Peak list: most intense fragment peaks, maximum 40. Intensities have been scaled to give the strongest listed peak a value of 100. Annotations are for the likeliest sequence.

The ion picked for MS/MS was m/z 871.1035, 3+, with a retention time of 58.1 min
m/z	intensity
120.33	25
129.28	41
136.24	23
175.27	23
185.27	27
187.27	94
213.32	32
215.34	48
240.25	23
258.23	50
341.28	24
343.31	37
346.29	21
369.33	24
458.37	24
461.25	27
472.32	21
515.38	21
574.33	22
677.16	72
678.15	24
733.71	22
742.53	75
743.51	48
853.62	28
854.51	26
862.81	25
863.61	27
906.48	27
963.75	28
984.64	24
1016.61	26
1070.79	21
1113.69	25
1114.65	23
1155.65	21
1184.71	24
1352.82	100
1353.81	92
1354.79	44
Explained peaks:
y6	742.53
y8	984.64
y9	1113.69
y10	1184.71
y12	1352.82
y12²⁺	677.16
y13²⁺	733.71
y15²⁺	862.81
y16²⁺	906.48
y17²⁺	963.75
y19²⁺	1070.79
b2	215.34
b3	343.31
b4	472.32
y2-NH3	258.23
y4-NH3	515.38
a2	187.27
y15-H2O²⁺ or y7-H2O	853.62
y12 M+1	1353.81
Ranked matches:
1. DVQETLDSEELPAAEIEPLKEQK	0.99
Modifications: none
Monoisotopic mass: 2610.2912 Da
Precursor mass error: -1.0 ppm
Bond coverage: 12 of 22
Protein's organism: Exaiptasia diaphana
Neutral mass: 2610.289 Da
Residues whose order the peaks leave open: D1-V2, T5-L6, P12-A13, I16-E17, P18-K23

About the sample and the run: Source organism: Exaiptasia diaphana. The sample: material: host tissue fraction (symbionts removed). The enzyme used for digestion was trypsin. How were the spectra acquired? On Orbitrap Fusion Lumos, using HCD. Fragment tolerance: 0.5 m/z.